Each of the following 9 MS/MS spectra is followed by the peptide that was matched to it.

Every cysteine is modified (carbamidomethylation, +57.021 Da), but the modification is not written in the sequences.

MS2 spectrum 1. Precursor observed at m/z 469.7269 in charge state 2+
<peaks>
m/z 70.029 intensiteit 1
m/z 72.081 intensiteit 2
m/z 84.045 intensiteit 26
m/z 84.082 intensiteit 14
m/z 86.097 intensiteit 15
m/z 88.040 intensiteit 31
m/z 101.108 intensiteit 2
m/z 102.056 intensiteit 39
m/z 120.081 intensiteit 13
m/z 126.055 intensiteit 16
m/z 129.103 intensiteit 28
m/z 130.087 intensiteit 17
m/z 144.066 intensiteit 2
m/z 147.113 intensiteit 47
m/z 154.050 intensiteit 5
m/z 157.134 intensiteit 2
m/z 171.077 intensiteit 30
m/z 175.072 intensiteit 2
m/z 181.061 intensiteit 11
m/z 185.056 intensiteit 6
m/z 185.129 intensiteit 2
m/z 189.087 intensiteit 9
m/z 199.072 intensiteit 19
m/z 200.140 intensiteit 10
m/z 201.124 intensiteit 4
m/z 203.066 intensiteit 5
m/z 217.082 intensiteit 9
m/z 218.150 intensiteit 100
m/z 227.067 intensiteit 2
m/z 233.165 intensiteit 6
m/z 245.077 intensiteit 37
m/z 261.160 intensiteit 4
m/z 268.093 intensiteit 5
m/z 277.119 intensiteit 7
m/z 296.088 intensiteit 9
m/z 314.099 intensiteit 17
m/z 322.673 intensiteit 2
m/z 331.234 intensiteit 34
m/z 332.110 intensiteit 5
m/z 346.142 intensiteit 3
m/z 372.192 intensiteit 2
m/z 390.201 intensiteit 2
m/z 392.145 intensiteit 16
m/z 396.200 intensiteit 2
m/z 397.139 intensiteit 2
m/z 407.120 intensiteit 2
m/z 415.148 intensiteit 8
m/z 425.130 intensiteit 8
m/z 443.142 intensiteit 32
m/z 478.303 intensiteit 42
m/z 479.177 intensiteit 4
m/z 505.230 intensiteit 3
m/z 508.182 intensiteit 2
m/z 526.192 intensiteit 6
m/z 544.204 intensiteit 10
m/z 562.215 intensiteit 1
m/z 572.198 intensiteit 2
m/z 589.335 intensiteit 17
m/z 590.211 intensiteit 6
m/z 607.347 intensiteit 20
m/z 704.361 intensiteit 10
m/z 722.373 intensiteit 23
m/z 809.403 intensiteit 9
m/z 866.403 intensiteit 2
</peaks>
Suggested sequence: ESDEFIAK, probability 99%
PTMs: none
Mass error: -0.0 ppm
Fragment matches: 147.113 is y1 | 218.150 is y2 | 331.234 is y3 | 478.303 is y4 | 607.347 is y5 | 722.373 is y6 | 809.403 is y7 | 217.082 is b2 | 332.110 is b3 | 129.103 is y1-H2O | 130.087 is y1-NH3 | 200.140 is y2-H2O | 201.124 is y2-NH3 | 589.335 is y5-H2O | 704.361 is y6-H2O | 396.200 is y7-H2O(2+) | 199.072 is b2-H2O | 314.099 is b3-H2O | 443.142 is b4-H2O | 590.211 is b5-H2O | 102.056 is a1 | 189.087 is a2 | 157.134 is int. IA-CO | 175.072 is int. SD-CO | 185.056 is int. SD-H2O | 185.129 is int. IA | 203.066 is int. SD | 227.067 is int. DE-H2O | 233.165 is int. FI-CO | 245.077 is int. DE | 261.160 is int. FI | 277.119 is int. EF | 372.192 is int. EFI-H2O | 390.201 is int. EFI | 392.145 is int. DEF | 479.177 is int. SDEF | 505.230 is int. DEFI | 84.045 is imm(E-H2O) | 84.082 is imm(K-NH3) | 86.097 is imm(L/I) | 88.040 is imm(D) | 101.108 is imm(K) | 120.081 is imm(F)

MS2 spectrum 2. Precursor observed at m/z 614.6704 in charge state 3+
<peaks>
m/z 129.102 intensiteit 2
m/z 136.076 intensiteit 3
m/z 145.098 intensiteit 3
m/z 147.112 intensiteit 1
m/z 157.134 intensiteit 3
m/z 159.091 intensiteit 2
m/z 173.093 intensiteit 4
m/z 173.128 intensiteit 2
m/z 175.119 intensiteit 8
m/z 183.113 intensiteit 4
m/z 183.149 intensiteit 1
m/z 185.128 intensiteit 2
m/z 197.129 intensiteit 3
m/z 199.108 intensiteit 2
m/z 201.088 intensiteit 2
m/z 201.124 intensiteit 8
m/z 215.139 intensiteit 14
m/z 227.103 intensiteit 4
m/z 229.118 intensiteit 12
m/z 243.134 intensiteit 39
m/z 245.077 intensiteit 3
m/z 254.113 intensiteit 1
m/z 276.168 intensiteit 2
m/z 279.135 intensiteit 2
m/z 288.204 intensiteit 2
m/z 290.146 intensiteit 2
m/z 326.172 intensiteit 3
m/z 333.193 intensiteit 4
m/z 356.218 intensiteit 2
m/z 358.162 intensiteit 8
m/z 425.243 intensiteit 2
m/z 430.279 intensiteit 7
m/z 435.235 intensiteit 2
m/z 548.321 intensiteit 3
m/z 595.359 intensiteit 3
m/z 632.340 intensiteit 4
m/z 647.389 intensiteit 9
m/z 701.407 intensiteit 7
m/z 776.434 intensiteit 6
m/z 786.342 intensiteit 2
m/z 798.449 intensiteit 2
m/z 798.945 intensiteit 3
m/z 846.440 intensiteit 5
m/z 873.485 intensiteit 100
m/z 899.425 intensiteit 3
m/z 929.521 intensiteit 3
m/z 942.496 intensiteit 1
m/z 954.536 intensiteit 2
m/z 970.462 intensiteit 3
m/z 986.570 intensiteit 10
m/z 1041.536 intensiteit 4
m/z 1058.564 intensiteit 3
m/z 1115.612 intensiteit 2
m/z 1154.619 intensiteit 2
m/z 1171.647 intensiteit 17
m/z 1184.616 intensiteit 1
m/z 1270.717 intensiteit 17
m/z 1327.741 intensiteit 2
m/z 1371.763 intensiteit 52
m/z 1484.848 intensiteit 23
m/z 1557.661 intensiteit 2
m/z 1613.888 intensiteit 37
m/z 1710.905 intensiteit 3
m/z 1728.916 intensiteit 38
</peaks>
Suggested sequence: LDELTVIELDRDLAAR, probability 99%
PTMs: none
Mass error: -0.0 ppm
Fragment matches: 175.119 is y1 | 430.279 is y4 | 701.407 is y6 | 929.521 is y8 | 1058.564 is y9 | 1171.647 is y10 | 1270.717 is y11 | 1371.763 is y12 | 1484.848 is y13 | 1613.888 is y14 | 1728.916 is y15 | 229.118 is b2 | 358.162 is b3 | 1041.536 is y9-NH3 | 1154.619 is y10-NH3 | 1710.905 is y15-H2O | 201.124 is a2 | 157.134 is int. LA-CO | 185.128 is int. LA | 197.129 is int. LT-H2O | 215.139 is int. LT | 243.134 is int. EL | 245.077 is int. DE | 356.218 is int. IEL

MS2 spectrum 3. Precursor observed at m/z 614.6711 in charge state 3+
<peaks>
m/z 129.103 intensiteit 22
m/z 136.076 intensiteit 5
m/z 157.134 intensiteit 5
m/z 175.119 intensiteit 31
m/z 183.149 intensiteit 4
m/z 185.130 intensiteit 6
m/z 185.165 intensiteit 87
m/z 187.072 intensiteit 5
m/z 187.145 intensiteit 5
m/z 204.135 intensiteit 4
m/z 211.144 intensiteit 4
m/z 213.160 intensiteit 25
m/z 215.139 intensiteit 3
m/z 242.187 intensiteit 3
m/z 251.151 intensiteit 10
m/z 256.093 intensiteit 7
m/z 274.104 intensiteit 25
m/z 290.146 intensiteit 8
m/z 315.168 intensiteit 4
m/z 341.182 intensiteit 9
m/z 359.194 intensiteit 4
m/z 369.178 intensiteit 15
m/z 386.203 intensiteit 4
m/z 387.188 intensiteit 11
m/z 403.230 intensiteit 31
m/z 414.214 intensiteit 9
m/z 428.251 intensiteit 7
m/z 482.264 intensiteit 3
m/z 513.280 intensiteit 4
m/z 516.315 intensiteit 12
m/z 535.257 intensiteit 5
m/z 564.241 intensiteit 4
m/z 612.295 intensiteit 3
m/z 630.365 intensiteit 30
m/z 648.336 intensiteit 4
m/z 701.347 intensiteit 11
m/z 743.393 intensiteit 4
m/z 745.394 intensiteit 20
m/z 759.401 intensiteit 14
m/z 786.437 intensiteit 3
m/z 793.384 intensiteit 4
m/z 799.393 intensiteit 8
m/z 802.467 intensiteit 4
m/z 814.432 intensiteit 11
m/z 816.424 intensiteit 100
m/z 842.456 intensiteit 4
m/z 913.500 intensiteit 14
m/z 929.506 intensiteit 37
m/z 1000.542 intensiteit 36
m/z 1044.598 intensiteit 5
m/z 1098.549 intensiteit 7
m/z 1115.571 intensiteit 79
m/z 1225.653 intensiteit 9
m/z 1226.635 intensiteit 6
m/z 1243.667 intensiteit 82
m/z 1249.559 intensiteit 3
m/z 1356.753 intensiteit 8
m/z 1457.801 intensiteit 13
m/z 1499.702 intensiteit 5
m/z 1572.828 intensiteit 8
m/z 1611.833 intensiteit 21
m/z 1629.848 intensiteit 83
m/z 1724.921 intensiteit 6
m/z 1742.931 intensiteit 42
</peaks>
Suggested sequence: VLGDTIKDALGENILDR, probability 99%
PTMs: none
Mass error: +1.1 ppm
Fragment matches: 175.119 is y1 | 290.146 is y2 | 403.230 is y3 | 516.315 is y4 | 759.401 is y6 | 816.424 is y7 | 929.506 is y8 | 1000.542 is y9 | 1115.571 is y10 | 1243.667 is y11 | 1356.753 is y12 | 1457.801 is y13 | 1572.828 is y14 | 1629.848 is y15 | 1742.931 is y16 | 213.160 is b2 | 842.456 is b8 | 913.500 is b9 | 386.203 is y3-NH3 | 799.393 is y7-NH3 | 1098.549 is y10-NH3 | 1225.653 is y11-H2O | 1226.635 is y11-NH3 | 1611.833 is y15-H2O | 1724.921 is y16-H2O | 185.165 is a2 | 242.187 is a3 | 157.134 is int. AL-CO | 185.130 is int. AL | 187.072 is int. DA | 187.145 is int. TI-CO | 215.139 is int. TI | 256.093 is int. GDT-H2O | 274.104 is int. GDT | 315.168 is int. KDA | 387.188 is int. LGDT | 428.251 is int. IKDA

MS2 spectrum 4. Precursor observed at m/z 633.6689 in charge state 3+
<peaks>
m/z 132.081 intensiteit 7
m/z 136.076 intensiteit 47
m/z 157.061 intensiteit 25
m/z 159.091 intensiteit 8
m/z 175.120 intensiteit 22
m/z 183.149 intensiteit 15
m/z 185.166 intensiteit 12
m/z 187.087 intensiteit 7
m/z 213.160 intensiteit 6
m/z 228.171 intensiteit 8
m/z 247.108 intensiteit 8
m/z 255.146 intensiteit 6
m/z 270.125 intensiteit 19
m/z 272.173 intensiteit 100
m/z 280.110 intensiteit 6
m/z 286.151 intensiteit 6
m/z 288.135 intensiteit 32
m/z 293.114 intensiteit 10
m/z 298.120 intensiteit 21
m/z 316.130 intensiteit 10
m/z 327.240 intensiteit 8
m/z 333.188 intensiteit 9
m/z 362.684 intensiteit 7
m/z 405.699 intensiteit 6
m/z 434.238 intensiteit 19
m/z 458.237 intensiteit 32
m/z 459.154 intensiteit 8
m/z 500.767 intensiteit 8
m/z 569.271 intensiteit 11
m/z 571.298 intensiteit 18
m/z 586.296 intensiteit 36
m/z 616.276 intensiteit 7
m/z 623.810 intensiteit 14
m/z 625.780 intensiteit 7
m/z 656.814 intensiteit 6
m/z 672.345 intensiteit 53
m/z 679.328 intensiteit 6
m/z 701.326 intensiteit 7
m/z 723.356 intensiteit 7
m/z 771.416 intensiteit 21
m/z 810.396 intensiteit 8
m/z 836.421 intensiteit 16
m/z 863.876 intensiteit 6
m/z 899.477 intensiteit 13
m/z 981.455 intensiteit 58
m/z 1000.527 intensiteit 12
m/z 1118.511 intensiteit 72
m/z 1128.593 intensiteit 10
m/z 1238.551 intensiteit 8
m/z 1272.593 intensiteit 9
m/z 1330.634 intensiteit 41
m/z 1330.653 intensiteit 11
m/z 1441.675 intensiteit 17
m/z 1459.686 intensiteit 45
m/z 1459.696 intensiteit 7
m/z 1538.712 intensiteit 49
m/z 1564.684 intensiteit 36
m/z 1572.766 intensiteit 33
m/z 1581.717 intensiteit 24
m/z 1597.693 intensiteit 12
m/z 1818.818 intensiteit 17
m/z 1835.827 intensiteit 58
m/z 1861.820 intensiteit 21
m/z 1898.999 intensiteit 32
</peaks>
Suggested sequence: KVVIEGGSETQVTHTTGR, probability 99%
PTMs: none
Mass error: -0.5 ppm
Fragment matches: 175.120 is y1 | 333.188 is y3 | 434.238 is y4 | 571.298 is y5 | 286.151 is y5(2+) | 672.345 is y6 | 771.416 is y7 | 1330.634 is y13 | 1459.686 is y14 | 1572.766 is y15 | 836.421 is y16(2+) | 228.171 is b2 | 327.240 is b3 | 899.477 is b9 | 1000.527 is b10 | 500.767 is b10(2+) | 1128.593 is b11 | 656.814 is y13-H2O(2+) | 1441.675 is y14-H2O | 1898.999 is p

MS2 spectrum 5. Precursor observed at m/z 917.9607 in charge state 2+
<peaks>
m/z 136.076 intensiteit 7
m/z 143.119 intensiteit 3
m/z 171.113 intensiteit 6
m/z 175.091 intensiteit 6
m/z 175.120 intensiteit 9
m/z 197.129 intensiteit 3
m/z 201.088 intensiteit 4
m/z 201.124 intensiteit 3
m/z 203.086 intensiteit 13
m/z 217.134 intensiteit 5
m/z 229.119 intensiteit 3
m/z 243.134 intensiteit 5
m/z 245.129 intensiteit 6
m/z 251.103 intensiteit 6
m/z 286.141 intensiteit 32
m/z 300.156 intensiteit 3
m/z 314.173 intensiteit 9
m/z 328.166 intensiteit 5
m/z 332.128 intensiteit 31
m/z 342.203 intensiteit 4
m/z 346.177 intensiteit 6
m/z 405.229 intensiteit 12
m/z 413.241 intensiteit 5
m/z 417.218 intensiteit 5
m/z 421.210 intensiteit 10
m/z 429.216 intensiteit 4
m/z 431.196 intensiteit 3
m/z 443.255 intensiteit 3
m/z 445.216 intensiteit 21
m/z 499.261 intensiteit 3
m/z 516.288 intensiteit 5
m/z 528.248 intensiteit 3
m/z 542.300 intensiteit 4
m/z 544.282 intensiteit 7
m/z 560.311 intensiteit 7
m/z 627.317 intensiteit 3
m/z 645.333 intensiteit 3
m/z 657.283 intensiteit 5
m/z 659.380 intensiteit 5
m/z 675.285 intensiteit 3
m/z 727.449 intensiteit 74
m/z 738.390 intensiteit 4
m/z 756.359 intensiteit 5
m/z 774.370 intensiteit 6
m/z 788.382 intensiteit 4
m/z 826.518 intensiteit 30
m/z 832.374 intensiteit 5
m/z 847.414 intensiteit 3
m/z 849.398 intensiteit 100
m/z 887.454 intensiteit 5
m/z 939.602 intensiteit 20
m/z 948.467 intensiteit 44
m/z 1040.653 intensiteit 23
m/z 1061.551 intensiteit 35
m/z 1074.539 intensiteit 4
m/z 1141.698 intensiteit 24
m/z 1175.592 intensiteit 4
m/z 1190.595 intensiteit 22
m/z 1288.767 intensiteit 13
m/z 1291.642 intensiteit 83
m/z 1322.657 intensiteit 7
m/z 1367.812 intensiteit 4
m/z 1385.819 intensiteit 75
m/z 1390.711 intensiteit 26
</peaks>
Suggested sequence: MAELVTELVPTMDMVR, probability 99%
PTMs: none
Mass error: +1.6 ppm
Fragment matches: 175.120 is y1 | 405.229 is y3 | 849.398 is y7 | 948.467 is y8 | 1061.551 is y9 | 1190.595 is y10 | 1291.642 is y11 | 1390.711 is y12 | 203.086 is b2 | 332.128 is b3 | 445.216 is b4 | 544.282 is b5 | 645.333 is b6 | 774.370 is b7 | 887.454 is b8 | 832.374 is y7-NH3 | 627.317 is b6-H2O | 756.359 is b7-H2O | 175.091 is a2 | 417.218 is a4 | 516.288 is a5 | 197.129 is int. VP | 201.088 is int. AE | 201.124 is int. VT | 243.134 is int. EL | 314.173 is int. AEL | 342.203 is int. ELV | 413.241 is int. AELV | 429.216 is int. VPTM | 443.255 is int. ELVT | 675.285 is int. PTMDMV

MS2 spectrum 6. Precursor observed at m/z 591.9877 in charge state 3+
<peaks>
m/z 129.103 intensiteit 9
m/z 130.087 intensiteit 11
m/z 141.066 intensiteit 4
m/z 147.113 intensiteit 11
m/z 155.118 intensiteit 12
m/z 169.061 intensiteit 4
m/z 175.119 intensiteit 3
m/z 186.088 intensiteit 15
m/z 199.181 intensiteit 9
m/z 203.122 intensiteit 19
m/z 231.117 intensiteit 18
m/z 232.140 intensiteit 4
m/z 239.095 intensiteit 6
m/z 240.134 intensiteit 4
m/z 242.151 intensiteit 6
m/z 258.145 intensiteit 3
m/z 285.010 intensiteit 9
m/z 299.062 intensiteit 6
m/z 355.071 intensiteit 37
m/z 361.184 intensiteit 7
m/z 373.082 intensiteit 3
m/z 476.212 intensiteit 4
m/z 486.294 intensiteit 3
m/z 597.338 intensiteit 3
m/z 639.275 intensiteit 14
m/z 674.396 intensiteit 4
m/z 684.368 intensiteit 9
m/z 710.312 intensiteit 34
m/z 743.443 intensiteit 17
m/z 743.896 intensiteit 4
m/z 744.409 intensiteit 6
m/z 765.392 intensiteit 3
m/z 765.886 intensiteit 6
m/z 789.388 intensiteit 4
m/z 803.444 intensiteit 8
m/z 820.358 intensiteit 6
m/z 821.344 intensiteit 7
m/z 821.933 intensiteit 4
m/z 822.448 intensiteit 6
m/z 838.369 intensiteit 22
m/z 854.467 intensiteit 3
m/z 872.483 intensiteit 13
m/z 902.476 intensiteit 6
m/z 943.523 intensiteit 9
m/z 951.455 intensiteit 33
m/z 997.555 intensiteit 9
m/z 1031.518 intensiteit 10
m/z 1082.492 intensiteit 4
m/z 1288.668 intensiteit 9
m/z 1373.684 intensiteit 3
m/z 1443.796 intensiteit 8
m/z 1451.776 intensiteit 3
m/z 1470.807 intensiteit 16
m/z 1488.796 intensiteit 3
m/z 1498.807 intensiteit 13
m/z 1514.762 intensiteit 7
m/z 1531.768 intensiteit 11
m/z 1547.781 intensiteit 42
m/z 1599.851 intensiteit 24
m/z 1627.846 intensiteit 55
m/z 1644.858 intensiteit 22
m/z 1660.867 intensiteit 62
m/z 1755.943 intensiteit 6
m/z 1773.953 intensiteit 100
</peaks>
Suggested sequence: ILGRDEFAETRPLEK, probability 99%
PTMs: none
Mass error: -0.5 ppm
Fragment matches: 147.113 is y1 | 486.294 is y4 | 743.443 is y6 | 872.483 is y7 | 943.523 is y8 | 1547.781 is y13 | 1660.867 is y14 | 684.368 is b6 | 902.476 is b8 | 1031.518 is b9 | 1288.668 is b11 | 1498.807 is b13 | 1627.846 is b14 | 129.103 is y1-H2O | 130.087 is y1-NH3 | 258.145 is y2-H2O | 854.467 is y7-H2O | 765.392 is y13-H2O(2+) | 765.886 is y13-NH3(2+) | 821.933 is y14-H2O(2+) | 199.181 is a2 | 1470.807 is a13 | 1599.851 is a14 | 1773.953 is p

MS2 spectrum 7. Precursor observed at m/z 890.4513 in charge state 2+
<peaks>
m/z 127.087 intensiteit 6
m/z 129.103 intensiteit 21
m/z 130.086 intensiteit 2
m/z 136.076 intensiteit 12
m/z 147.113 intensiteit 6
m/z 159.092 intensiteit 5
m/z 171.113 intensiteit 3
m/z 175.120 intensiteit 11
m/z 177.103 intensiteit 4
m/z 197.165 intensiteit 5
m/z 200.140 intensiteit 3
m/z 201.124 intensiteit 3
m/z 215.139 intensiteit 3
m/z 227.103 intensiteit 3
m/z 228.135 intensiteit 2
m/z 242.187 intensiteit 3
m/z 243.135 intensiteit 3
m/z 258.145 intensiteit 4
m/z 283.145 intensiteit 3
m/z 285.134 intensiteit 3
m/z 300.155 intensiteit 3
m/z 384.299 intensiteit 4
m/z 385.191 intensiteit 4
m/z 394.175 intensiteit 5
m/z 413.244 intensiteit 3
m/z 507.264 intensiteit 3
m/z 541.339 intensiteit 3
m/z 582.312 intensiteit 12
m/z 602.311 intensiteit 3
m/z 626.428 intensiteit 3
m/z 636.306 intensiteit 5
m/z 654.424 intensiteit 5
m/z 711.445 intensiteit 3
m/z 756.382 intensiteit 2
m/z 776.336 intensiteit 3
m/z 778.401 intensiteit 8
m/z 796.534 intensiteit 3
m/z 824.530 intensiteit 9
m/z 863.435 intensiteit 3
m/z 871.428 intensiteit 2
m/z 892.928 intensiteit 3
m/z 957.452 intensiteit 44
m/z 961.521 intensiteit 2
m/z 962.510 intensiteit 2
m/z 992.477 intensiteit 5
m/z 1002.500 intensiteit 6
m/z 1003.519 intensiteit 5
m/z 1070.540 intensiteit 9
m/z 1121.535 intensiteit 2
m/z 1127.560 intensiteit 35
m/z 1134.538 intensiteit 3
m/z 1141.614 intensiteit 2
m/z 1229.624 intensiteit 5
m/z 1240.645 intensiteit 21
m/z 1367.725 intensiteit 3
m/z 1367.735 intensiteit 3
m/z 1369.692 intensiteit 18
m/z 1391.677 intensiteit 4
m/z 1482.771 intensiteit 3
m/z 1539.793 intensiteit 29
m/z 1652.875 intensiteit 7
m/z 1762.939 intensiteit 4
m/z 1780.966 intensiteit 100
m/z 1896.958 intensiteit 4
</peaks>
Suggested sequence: [Gln->pyro-Glu]-QPGFPEHILPEYLEK, probability 90%
PTMs: cyclisation to pyroglutamate on the N-terminus
Mass error: +0.1 ppm
Fragment matches: 147.113 is y1 | 778.401 is y6 | 1141.614 is y9 | 1367.725 is y11 | 776.336 is b7 | 1002.500 is b9 | 1391.677 is b12 | 129.103 is y1-H2O | 130.086 is y1-NH3 | 258.145 is y2-H2O | 871.428 is b8-H2O | 136.076 is imm(Y) | 1003.519 is b9 M+1

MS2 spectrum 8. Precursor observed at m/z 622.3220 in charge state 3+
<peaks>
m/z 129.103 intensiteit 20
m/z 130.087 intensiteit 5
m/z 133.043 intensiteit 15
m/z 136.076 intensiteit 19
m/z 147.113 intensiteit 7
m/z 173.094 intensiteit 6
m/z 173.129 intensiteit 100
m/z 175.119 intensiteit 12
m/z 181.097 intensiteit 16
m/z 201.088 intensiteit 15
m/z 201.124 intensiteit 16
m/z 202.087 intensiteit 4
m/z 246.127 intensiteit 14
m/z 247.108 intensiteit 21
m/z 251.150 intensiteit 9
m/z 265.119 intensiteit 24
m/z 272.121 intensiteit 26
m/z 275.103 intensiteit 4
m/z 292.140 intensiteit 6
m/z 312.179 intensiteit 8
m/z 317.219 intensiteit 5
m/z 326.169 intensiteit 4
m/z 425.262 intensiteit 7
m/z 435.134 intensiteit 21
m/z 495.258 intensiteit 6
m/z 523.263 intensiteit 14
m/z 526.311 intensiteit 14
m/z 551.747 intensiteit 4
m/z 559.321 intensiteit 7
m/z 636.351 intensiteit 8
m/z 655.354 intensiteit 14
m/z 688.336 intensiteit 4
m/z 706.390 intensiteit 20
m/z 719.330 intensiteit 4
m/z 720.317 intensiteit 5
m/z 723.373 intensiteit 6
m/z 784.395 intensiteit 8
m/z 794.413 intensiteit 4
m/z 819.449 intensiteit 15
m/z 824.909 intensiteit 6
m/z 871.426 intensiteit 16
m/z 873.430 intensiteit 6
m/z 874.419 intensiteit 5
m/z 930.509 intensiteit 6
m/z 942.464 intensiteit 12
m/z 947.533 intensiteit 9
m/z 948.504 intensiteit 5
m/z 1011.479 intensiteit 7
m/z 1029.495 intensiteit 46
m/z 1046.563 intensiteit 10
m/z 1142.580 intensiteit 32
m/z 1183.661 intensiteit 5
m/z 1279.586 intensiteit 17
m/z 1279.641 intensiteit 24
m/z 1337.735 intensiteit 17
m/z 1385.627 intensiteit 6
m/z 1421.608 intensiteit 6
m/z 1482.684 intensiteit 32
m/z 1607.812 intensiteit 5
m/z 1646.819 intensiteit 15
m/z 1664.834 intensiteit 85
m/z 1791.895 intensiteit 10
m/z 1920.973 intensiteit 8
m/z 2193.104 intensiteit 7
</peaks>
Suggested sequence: SLGNTLHLSASEETIHR, probability 99%
PTMs: none
Mass error: +0.2 ppm
Fragment matches: 175.119 is y1 | 312.179 is y2 | 425.262 is y3 | 526.311 is y4 | 655.354 is y5 | 784.395 is y6 | 871.426 is y7 | 942.464 is y8 | 1029.495 is y9 | 1142.580 is y10 | 1279.641 is y11 | 1607.812 is y14 | 1664.834 is y15 | 201.124 is b2 | 723.373 is b7 | 1011.479 is y9-H2O | 1646.819 is y15-H2O | 173.129 is a2 | 251.150 is int. LH

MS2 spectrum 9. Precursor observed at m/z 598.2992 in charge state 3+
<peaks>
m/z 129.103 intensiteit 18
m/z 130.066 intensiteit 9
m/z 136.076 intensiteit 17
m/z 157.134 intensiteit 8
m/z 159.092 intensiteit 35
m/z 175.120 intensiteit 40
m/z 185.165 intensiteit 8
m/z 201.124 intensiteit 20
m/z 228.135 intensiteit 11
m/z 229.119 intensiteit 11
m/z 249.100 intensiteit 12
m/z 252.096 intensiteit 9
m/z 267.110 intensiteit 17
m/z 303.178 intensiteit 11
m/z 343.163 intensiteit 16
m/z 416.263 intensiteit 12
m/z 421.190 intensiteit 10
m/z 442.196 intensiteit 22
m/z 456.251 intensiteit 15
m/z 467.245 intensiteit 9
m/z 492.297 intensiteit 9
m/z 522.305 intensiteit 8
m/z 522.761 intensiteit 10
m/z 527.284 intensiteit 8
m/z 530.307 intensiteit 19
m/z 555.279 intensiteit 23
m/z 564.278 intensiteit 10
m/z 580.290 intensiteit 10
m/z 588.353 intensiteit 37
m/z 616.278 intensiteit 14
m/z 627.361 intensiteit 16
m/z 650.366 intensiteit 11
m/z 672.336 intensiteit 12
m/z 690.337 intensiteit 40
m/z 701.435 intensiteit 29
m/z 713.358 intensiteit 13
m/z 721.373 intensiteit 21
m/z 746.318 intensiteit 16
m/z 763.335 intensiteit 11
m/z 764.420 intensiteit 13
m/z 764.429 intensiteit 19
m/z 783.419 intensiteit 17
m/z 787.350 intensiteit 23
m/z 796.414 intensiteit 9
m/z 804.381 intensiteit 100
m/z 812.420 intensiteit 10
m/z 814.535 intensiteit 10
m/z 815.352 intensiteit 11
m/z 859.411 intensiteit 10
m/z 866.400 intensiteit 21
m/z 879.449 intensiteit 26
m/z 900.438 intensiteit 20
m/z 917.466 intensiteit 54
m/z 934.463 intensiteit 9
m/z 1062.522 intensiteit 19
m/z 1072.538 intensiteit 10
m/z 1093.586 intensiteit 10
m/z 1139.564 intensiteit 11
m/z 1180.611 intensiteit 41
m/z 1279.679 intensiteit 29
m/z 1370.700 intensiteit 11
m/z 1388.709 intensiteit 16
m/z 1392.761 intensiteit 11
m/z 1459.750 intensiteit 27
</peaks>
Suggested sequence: LDNLCFIINCNLQR, probability 99%
PTMs: only the fixed ones
Mass error: -0.1 ppm
Fragment matches: 175.120 is y1 | 303.178 is y2 | 416.263 is y3 | 530.307 is y4 | 690.337 is y5 | 804.381 is y6 | 917.466 is y7 | 229.119 is b2 | 343.163 is b3 | 456.251 is b4 | 616.278 is b5 | 787.350 is y6-NH3 | 900.438 is y7-NH3 | 746.318 is b6-NH3 | 859.411 is b7-NH3 | 201.124 is a2 | 421.190 is int. LCF

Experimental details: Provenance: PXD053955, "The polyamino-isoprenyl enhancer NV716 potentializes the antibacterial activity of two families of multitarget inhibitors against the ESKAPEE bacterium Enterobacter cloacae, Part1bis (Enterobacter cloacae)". Sampled organism(s): Enterobacter cloacae. The proteins had been digested by trypsin. For these measurements the instrument was Q Exactive Plus. Note that fragments of known charge are reported as if singly charged.